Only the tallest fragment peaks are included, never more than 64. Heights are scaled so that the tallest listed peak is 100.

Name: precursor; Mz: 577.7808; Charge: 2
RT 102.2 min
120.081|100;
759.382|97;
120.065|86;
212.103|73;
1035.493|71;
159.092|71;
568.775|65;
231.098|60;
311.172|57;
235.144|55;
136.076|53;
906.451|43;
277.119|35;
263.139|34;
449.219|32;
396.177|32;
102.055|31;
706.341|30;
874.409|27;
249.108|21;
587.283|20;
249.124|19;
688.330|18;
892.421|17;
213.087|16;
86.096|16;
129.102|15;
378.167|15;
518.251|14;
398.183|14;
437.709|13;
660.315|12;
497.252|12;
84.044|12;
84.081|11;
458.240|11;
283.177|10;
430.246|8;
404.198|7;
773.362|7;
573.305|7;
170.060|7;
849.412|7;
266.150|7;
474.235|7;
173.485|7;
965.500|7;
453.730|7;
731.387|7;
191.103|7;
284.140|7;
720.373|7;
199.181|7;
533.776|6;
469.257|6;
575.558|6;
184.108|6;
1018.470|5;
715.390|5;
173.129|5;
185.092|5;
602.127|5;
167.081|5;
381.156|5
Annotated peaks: 120.065 y1 | 249.108 y2 | 396.177 y3 | 706.341 y6 | 892.421 y7 | 263.139 b2 | 449.219 b3 | 660.315 b5 | 759.382 b6 | 906.451 b7 | 1035.493 b8 | 102.055 y1-H2O | 231.098 y2-H2O | 378.167 y3-H2O | 688.330 y6-H2O | 874.409 y7-H2O | 1018.470 b8-NH3 | 235.144 a2 | 731.387 a6 | 568.775 p-H2O^2+ | 184.108 internal PN-CO | 212.103 internal PN | 249.124 internal FE-CO | 277.119 internal FE | 284.140 internal WP | 311.172 internal PNV | 398.183 internal WPN | 458.240 internal PNVF | 497.252 internal VWPN | 587.283 internal PNVFE | 84.044 imm E-H2O | 120.081 imm F | 136.076 imm Y | 159.092 imm W
Suggested sequence: YVWPNVFET
Posterior probability: 99%
Close rivals: none
Theoretical neutral mass: 1153.5444 Da; Error: +2.3 ppm; Backbone bonds with an ion: 6 of 8; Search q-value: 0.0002; From protein: Splicing factor 3B subunit 1 (SF3B1, O75533); Protein's organism: Homo sapiens

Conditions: The sample derives from Homo sapiens. Enzyme field: none; sample not digested. Note that the data were acquired on Orbitrap Fusion with HCD fragmentation.